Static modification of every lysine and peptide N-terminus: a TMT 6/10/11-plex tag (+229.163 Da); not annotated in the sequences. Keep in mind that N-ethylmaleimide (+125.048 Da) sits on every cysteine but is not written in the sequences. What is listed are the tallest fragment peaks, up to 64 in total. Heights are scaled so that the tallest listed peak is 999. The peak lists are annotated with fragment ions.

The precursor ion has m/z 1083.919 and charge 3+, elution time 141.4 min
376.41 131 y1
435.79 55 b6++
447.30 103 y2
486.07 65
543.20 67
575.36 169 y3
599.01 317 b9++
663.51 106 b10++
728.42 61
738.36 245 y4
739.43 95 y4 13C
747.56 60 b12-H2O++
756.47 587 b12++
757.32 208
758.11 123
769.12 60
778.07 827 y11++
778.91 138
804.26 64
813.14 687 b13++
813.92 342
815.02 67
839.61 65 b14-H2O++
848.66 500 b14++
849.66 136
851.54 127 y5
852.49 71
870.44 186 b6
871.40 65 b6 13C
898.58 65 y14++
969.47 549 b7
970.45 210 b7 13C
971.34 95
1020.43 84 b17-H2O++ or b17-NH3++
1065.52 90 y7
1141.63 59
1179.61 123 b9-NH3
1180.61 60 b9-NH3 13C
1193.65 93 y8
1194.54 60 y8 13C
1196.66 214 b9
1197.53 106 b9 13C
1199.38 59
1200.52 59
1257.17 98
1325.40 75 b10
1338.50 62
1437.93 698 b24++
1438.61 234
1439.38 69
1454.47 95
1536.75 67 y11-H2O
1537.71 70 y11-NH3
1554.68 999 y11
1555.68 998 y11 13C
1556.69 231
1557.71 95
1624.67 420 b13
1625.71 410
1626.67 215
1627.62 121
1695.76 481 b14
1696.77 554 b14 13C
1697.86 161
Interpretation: NPNAMLVNLEEGLAPTYQDVLYQAK
Assignment confidence: almost certain, 99%
Calculated monoisotopic mass: 3248.7157 Da | Explained intensity: 75% | Precursor neutral mass: 3248.735 Da | Order not fixed by the main ion series: N1-L6, N8-L9, P15-Y17, D19-V20

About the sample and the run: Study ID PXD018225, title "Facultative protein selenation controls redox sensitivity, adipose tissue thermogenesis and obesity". Organism of origin: Mus musculus. Enzymatic digestion was performed using trypsin. Tandem mass spectra were obtained on LTQ Orbitrap Velos by means of CID fragmentation. Fragments were measured at unit resolution, so match them within 0.5 m/z.